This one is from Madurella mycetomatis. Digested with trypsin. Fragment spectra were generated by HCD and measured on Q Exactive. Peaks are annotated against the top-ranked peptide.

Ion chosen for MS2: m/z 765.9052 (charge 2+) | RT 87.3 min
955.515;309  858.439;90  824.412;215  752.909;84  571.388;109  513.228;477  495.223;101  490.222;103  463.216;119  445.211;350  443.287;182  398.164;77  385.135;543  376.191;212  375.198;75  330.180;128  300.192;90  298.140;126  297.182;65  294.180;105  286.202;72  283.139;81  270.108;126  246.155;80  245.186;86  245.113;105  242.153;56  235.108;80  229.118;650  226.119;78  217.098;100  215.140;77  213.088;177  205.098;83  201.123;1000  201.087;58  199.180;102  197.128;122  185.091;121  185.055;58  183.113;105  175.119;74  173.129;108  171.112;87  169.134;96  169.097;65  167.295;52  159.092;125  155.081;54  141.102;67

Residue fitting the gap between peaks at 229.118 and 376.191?
The spacing comes out at 147.073. That corresponds to phenylalanine (F), residue mass 147.068.

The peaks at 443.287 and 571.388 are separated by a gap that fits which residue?
A gap of 128.101 fits lysine (K), residue mass 128.095.

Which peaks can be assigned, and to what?
a2 at 201.123, b2 at 229.118, y2 at 245.186, int(PDG) at 270.108, b3 at 376.191, int(PDGD) at 385.135, y4 at 443.287, b4-H2O at 445.211, b4 at 463.216, int(PDGDK) at 513.228, y5 at 571.388, y9 at 955.515

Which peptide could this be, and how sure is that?
DLFSLPDGDKPTLL
Estimated probability: 0.99